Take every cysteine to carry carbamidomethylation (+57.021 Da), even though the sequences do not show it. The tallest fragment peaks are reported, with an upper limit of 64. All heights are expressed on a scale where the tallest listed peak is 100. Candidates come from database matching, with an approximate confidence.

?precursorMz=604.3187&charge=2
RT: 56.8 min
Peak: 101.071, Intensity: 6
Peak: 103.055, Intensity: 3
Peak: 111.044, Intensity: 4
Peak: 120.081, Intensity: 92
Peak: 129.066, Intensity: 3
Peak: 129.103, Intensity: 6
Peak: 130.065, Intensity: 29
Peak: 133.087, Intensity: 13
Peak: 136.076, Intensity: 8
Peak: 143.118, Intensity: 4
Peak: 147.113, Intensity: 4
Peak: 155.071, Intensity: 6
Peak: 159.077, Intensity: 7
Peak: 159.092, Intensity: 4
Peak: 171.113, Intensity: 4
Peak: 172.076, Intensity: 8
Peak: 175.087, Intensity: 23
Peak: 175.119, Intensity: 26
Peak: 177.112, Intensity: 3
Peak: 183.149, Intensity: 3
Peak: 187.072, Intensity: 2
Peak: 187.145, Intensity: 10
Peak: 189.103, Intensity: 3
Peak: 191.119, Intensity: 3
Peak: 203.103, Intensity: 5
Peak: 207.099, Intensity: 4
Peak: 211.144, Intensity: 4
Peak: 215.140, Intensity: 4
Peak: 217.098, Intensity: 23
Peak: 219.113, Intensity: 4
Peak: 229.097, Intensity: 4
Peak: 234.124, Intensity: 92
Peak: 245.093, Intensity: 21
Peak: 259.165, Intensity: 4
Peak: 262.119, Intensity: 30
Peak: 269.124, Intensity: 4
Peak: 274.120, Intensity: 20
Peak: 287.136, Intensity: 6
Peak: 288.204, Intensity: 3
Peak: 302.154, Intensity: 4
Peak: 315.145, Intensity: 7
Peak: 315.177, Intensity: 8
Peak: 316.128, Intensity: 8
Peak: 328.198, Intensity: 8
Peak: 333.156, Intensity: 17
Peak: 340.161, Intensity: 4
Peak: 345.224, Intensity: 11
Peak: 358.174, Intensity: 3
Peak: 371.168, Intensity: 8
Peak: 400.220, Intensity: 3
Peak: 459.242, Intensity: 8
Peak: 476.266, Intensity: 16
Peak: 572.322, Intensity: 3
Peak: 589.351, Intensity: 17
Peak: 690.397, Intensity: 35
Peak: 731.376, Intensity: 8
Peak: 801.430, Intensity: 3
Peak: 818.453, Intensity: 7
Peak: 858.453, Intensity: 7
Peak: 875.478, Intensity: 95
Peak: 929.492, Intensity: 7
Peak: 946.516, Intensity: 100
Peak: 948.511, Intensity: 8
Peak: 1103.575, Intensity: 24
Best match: NFAGQTLMGVR[Methyl]
Estimated probability: 35%
Next best: something unlisted, 65%
Marked peaks:
  288.204 y2
  345.224 y3
  476.266 y4
  589.351 y5
  690.397 y6
  818.453 y7
  875.478 y8
  946.516 y9
  262.119 b2
  333.156 b3
  328.198 y3-17
  459.242 y4-17
  572.322 y5-17
  801.430 y7-17
  858.453 y8-17
  929.492 y9-17
  245.093 b2-17
  315.145 b3-18
  316.128 b3-17
  234.124 a2
  129.066 AG internal
  187.145 TL-28 internal
  191.119 FA-28 internal
  215.140 TL internal
  219.113 FA internal
  269.124 GQT-18 internal
  287.136 GQT internal
  302.154 LMG internal
  358.174 AGQT internal
  400.220 GQTL internal
  101.071 imm Q
  120.081 imm F

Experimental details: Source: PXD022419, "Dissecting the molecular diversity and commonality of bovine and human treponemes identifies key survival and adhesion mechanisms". The sample: organism: Treponema sp. T19; material: cell pellet. The enzyme used for digestion was trypsin. Instrument: Q Exactive.